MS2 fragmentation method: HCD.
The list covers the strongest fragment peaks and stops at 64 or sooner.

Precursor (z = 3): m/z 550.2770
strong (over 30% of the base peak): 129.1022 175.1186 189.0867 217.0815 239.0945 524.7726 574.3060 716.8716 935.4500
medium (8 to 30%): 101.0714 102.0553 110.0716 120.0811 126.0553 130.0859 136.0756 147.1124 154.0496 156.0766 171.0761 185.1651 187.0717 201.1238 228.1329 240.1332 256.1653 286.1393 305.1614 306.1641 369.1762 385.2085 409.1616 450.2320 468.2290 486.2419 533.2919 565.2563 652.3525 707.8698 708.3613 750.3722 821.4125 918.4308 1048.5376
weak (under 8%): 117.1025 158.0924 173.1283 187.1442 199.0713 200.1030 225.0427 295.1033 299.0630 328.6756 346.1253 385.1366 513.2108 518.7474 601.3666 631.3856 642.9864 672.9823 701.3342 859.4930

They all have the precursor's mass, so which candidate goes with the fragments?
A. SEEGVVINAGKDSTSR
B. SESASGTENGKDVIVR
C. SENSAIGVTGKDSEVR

A - SEEGVVINAGKDSTSR. Count of matched b and y ions: 14 for A, 4 for B and 3 for C.

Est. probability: 0.99
Annotated peaks: 175.12 y1 | 450.23 y4 | 565.26 y5 | 750.37 y7 | 821.41 y8 | 935.45 y9 | 468.23 y9 2+ | 1048.54 y10 | 524.77 y10 2+ | 574.31 y11 2+ | 652.35 y13 2+ | 716.87 y14 2+ | 217.08 b2 | 346.13 b3 | 158.09 y1-NH3 | 918.43 y9-NH3 | 707.87 y14-H2O 2+ | 708.36 y14-NH3 2+ | 199.07 b2-H2O | 385.14 b4-H2O | 189.09 a2 | 187.07 int. EG | 228.13 int. IN | 256.17 int. GVV | 286.14 int. EGV | 385.21 int. EGVV | 102.06 imm. E